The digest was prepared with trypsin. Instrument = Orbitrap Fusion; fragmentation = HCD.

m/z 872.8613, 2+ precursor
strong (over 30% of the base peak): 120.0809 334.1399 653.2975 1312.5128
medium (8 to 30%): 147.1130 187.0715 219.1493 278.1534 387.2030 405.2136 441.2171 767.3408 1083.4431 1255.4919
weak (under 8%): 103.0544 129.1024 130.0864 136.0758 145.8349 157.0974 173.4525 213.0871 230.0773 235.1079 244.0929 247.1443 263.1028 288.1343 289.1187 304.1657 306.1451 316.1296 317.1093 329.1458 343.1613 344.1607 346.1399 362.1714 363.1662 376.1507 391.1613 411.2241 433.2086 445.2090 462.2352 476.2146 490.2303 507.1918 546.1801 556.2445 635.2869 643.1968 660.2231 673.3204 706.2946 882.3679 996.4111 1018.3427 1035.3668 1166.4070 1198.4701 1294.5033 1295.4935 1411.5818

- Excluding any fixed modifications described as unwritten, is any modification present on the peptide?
  No modifications to list.

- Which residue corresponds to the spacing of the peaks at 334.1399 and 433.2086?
  It works out to 99.0687, which fits valine (V) (residue mass 99.0684).

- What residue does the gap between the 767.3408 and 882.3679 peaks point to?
  Measured gap 115.0271 versus residue mass 115.0269: a match to aspartate (D).

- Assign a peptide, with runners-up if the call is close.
  ADFVGGDSNDNPDYMK 99%

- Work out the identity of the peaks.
  147.11 = y1, 278.15 = y2, 441.22 = y3, 556.24 = y4, 653.30 = y5, 767.34 = y6, 882.37 = y7, 996.41 = y8, 1083.44 = y9, 1198.47 = y10, 1255.49 = y11, 1312.51 = y12, 1411.58 = y13, 706.29 = y13^2, 187.07 = b2, 334.14 = b3, 433.21 = b4, 490.23 = b5, 129.10 = y1-18, 130.09 = y1-17, 635.29 = y5-18, 1294.50 = y12-18, 1295.49 = y12-17, 316.13 = b3-18, 306.15 = a3, 405.21 = a4, 462.24 = a5, 157.10 = int(VG), 213.09 = int(PD), 219.15 = int(FV-28), 230.08 = int(ND), 235.11 = int(DF-28), 247.14 = int(FV), 263.10 = int(DF), 304.17 = int(FVG), 317.11 = int(DSN), 329.15 = int(VGGD), 362.17 = int(DFV), 376.15 = int(PDY), 507.19 = int(PDYM), 120.08 = imm(F), 136.08 = imm(Y)